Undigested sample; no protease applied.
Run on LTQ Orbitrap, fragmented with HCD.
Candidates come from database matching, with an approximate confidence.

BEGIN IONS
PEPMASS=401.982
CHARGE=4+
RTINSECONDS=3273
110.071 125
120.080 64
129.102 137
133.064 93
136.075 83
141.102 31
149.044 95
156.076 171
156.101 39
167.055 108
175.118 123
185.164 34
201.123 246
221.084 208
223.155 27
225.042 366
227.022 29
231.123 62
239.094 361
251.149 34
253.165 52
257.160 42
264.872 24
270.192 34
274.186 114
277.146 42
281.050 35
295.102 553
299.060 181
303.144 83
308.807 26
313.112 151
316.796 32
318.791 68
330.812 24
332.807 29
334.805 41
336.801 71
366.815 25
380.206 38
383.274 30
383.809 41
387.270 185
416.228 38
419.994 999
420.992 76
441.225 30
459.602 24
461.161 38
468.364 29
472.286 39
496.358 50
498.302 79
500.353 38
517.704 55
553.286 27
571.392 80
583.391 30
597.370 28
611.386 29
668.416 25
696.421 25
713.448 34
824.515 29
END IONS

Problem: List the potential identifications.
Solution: DIIRILPCKHIFH
Probability correct: 0.99

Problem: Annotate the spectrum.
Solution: Imm-H at 110.071, Imm-F at 120.080, y1 at 156.076, a2 at 201.123, y4++ at 277.146, y2 at 303.144, y3 at 416.228, y7++ at 441.225, y11+++ at 459.602, b4 at 498.302, y4 at 553.286, a5 at 583.391, b5 at 611.386

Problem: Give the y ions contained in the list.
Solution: y1, y2, y3, y4, y7 and y11.

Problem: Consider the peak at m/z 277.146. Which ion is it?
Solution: The signal at m/z 277.146 corresponds to y4++, namely the last 4 residues (HIFH), charge 2+.

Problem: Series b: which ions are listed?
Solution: b4 and b5.